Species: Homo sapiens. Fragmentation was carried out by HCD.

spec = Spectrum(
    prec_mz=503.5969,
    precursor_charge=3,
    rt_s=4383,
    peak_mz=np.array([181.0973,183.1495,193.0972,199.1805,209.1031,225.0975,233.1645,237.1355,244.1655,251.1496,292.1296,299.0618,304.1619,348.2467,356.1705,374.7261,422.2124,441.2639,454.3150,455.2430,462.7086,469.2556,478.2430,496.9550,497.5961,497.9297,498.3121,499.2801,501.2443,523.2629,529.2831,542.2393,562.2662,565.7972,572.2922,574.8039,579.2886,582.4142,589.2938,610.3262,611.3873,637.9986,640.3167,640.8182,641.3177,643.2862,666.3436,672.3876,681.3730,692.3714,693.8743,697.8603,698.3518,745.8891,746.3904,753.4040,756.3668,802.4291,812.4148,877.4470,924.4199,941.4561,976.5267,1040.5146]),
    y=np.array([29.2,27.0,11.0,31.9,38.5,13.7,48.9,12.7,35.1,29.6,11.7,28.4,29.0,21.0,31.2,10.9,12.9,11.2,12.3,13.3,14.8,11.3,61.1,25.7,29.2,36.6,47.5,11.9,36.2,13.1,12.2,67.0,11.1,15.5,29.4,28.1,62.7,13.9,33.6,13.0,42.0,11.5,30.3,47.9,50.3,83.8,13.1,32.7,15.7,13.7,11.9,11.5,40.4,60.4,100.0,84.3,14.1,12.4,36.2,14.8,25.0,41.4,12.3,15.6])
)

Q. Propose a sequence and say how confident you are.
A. IFAHVGQLTGM(+15.99)YR [99%]

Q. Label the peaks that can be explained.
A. 233.1645 = a2; 356.1705 = internal-FAH; 422.2124 = internal-HVGQ; 441.2639 = a4; 455.2430 = internal-FAHV; 462.7086 = y8-NH3++; 469.2556 = b4; 478.2430 = y4-CH4SO; 497.5961 = prec-H2O+++; 497.9297 = prec-H2O+++ 13C; 542.2393 = y4; 579.2886 = y5-CH4SO; 589.2938 = y10++; 643.2862 = y5; 666.3436 = y12-CH4SO++; 692.3714 = y6-CH4SO; 698.3518 = y12++; 753.4040 = b7; 756.3668 = y6; 877.4470 = y8-CH4SO; 924.4199 = y8-NH3; 941.4561 = y8; 976.5267 = y9-CH4SO; 1040.5146 = y9

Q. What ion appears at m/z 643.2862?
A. That's y5 at m/z 643.2862, in other words the last 5 residues (TGMYR), charge 1+.

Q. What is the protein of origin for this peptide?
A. Pre-mRNA-processing-splicing factor 8 (PRPF8, Q6P2Q9), residues 581 to 593.

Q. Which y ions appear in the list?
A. y4, y5, y6, y8, y9, y10 and y12.